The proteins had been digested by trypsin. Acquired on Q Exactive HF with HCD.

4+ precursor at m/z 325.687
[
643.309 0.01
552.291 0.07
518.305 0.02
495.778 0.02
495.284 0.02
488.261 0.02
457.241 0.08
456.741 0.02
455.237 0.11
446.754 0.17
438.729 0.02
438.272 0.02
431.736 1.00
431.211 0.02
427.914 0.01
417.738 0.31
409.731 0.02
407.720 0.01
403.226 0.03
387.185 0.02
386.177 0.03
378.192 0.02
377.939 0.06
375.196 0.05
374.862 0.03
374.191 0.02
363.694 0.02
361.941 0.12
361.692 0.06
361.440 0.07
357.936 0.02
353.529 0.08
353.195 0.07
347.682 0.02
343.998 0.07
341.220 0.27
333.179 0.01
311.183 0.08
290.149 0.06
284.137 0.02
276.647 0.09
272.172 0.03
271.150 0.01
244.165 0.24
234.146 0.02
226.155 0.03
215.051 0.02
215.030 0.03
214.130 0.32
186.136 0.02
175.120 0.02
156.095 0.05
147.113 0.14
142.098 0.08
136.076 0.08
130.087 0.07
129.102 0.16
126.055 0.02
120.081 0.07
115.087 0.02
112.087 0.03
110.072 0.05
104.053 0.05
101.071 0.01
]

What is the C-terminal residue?
K (lysine).

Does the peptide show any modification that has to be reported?
None.

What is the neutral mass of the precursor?
In daltons, 1298.719, from (m/z − 1.00728) × 4.

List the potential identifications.
- RGPPPRSGGPPPK (confident)

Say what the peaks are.
431.736 b9²⁺; 214.130 b2; 341.220 y3; 244.165 y2; 446.754 y9²⁺; 129.102 y1-H2O; 147.113 y1; 455.237 internal PRSGG; 311.183 b3; 130.087 y1-NH3; 552.291 internal PPRSGG; 156.095 b3²⁺; 226.155 y2-H2O; 403.226 b8²⁺; 112.087 imm(R-NH3); 488.261 b5-NH3; 186.136 a2; 438.272 y4

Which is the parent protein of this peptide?
RNA-binding motif protein, X chromosome (Rbmx, Q9WV02), residues 151 to 163 (other genes whose proteins hold it: 2).

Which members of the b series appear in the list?
b2, b3, b8 and b9.

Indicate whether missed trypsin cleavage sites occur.
The number of missed sites is 2: after R1 and R6.

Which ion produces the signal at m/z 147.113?
The ion at m/z 147.113 is y1, corresponding to the last residue (K), charge 1+.